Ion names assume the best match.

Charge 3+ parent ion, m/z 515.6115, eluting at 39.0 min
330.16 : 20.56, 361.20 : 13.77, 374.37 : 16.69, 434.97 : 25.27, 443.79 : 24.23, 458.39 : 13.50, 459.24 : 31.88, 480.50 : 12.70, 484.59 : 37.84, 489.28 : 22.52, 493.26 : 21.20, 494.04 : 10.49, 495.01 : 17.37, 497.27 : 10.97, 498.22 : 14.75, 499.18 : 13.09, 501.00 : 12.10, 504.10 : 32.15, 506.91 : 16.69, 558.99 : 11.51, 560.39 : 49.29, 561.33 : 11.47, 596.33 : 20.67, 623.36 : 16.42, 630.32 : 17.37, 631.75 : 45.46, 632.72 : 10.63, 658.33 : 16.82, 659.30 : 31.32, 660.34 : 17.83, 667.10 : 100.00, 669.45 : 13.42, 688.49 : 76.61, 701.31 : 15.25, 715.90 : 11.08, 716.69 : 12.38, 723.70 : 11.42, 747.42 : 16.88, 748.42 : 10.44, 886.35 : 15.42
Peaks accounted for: 667.10 y11^2 | 560.39 y4 | 659.30 y5 | 443.79 b8^2 | 489.28 y3 | 493.26 b9^2 | 660.34 y5 isotope | 623.36 y10^2 | 886.35 b8 | 361.20 y2 | 561.33 y4 isotope | 723.70 y12^2
Best hit: VLSKANSE(+57.02)VAQWR
Confidence: uncertain
Other candidates: VLSK(+57.02)ANSEVAQWR, outside chance
The fragments leave the site open.

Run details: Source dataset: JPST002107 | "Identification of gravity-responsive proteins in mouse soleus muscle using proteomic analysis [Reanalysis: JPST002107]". Material from Mus musculus was analysed. The protease used was trypsin. Data were collected with CID fragmentation on LTQ Orbitrap Elite. MS2 resolution: low (0.5 m/z tolerance).